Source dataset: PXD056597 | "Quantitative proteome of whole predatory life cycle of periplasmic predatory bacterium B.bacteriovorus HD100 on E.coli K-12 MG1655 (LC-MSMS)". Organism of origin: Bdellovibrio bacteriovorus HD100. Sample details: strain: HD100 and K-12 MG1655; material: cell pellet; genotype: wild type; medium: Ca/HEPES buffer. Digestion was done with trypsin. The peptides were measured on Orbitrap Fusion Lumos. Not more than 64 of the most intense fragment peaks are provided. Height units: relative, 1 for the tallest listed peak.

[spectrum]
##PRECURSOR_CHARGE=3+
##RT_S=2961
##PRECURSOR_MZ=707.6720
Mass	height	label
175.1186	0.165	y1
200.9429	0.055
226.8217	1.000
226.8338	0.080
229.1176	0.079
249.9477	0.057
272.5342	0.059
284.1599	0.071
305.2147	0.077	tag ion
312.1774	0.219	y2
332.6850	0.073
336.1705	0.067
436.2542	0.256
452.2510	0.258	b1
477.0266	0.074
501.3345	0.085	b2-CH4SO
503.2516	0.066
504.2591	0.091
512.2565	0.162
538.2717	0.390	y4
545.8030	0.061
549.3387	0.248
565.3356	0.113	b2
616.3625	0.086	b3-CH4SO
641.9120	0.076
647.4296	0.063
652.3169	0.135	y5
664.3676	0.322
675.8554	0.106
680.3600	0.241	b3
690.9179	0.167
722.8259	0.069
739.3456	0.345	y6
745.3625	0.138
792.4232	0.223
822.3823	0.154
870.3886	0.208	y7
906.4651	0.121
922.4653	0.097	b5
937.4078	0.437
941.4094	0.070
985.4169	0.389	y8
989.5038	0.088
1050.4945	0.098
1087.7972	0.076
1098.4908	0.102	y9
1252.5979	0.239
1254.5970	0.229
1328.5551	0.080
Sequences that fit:
1) [TMTpro]-M[Oxidation]IDQNTLDMSNPEHR (prob. 70%)
2) [TMTpro]-MIDQNTLDM[Oxidation]SNPEHR (prob. 30%)
The peaks do not settle the modification site.
Protein: Uncharacterized protein (Bd0401, Q6MQQ9) | Observed mass: 2119.994 Da